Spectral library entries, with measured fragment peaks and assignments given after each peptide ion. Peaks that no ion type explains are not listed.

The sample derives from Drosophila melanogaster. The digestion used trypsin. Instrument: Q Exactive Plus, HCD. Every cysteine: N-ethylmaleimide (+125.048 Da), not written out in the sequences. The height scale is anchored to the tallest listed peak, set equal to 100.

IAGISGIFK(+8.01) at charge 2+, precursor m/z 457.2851
peak(86.097, 100) = imm L/I
peak(120.081, 6) = imm F
peak(137.117, 2) = y1-H2O
peak(155.127, 2) = y1
peak(157.134, 29) = a2
peak(185.128, 27) = b2
peak(242.150, 5) = b3
peak(258.145, 2) = int. GIS
peak(302.196, 6) = y2
peak(472.300, 2) = y4
peak(559.334, 7) = y5
peak(729.439, 27) = y7
peak(800.476, 17) = y8
Confidence: secure, 99%

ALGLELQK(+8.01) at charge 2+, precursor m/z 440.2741
peak(84.045, 3) = imm E-H2O
peak(86.097, 100) = imm L/I
peak(101.071, 3) = imm Q
peak(102.056, 4) = imm E
peak(137.117, 7) = y1-H2O
peak(155.127, 10) = y1
peak(157.134, 94) = a2
peak(185.129, 30) = b2
peak(242.150, 7) = b3
peak(265.175, 2) = y2-H2O
peak(266.160, 4) = y2-NH3
peak(283.186, 6) = y2
peak(300.156, 7) = int. GLE
peak(396.270, 6) = y3
peak(404.755, 4) = y7(2+)
peak(413.240, 4) = int. LGLE
peak(525.312, 5) = y4
peak(638.396, 4) = y5
peak(695.418, 47) = y6
peak(808.503, 2) = y7
Confidence: secure, 99%

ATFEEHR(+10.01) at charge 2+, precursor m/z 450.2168
peak(74.061, 10) = imm T
peak(84.045, 3) = imm E-H2O
peak(102.055, 4) = imm E
peak(110.072, 6) = imm H
peak(120.081, 83) = imm F
peak(145.097, 70) = a2
peak(155.082, 19) = b2-H2O
peak(173.092, 56) = b2
peak(185.127, 25) = y1
peak(221.129, 21) = int. TF-CO
peak(231.113, 4) = int. TF-H2O
peak(249.124, 16) = int. TF
peak(259.108, 2) = int. FE-H2O
peak(277.119, 10) = int. FE
peak(281.634, 4) = y4-H2O(2+)
peak(290.640, 5) = y4(2+)
peak(302.150, 16) = b3-H2O
peak(322.186, 34) = y2
peak(355.168, 4) = y5-H2O(2+)
peak(364.174, 100) = y5(2+)
peak(405.692, 12) = y6-H2O(2+)
peak(414.698, 50) = y6(2+)
peak(433.217, 2) = y3-H2O
peak(441.211, 24) = precursor-H2O(2+)
peak(562.262, 6) = y4-H2O
peak(580.272, 65) = y4
peak(709.323, 3) = y5-H2O
peak(727.340, 82) = y5
peak(828.386, 6) = y6
Confidence: secure, 98%

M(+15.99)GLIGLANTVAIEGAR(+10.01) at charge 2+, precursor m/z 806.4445
peak(141.066, 2) = b2-CH4SO
peak(143.118, 1) = int. GL-CO
peak(171.113, 1) = int. GL
peak(177.069, 1) = a2
peak(185.128, 3) = y1
peak(205.064, 33) = b2
peak(242.150, 1) = int. GLA
peak(254.150, 8) = b3-CH4SO
peak(284.197, 3) = int. GLI
peak(290.154, 32) = a3
peak(300.138, 3) = b3-H2O
peak(313.186, 10) = y3
peak(318.149, 100) = b3
peak(341.219, 1) = int. GLIG
peak(355.234, 1) = int. IGLA
peak(367.235, 1) = b4-CH4SO
peak(403.238, 10) = a4
peak(424.256, 6) = b5-CH4SO
peak(431.233, 11) = b4
peak(442.229, 12) = y4
peak(460.259, 7) = a5
peak(488.254, 14) = b5
peak(537.341, 5) = b6-CH4SO
peak(555.314, 5) = y5
peak(573.343, 6) = a6
peak(583.327, 1) = b6-H2O
peak(601.338, 7) = b6
peak(608.380, 2) = b7-CH4SO
peak(626.350, 16) = y6
peak(638.866, 1) = y13-H2O(2+)
peak(644.383, 3) = a7
peak(647.871, 3) = y13(2+)
peak(672.376, 3) = b7
peak(725.419, 9) = y7
peak(774.444, 1) = precursor-CH4SO(2+)
peak(786.420, 1) = b8
peak(797.437, 4) = precursor-H2O(2+)
peak(826.467, 10) = y8
peak(922.502, 2) = y9-H2O
peak(923.487, 2) = y9-NH3
peak(940.509, 28) = y9
peak(993.531, 1) = y10-H2O
peak(994.520, 3) = y10-NH3
peak(1011.547, 53) = y10
peak(1124.631, 16) = y11
peak(1163.643, 2) = y12-H2O
peak(1164.629, 5) = y12-NH3
peak(1181.653, 99) = y12
peak(1277.711, 2) = y13-NH3
peak(1294.737, 48) = y13
peak(1407.815, 1) = y14
Confidence: secure, 99%

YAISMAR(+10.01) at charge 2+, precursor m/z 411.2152
peak(86.097, 57) = imm L/I
peak(104.053, 2) = imm M
peak(136.076, 100) = imm Y
peak(173.129, 2) = int. IS-CO
peak(185.128, 9) = y1
peak(201.124, 8) = int. IS
peak(207.113, 65) = a2
peak(235.108, 44) = b2
peak(256.165, 3) = y2
peak(294.165, 3) = y5(2+)
peak(348.192, 1) = b3
peak(387.205, 7) = y3
peak(474.237, 45) = y4
peak(569.306, 1) = y5-H2O
peak(587.321, 46) = y5
peak(658.359, 16) = y6
Confidence: secure, 99%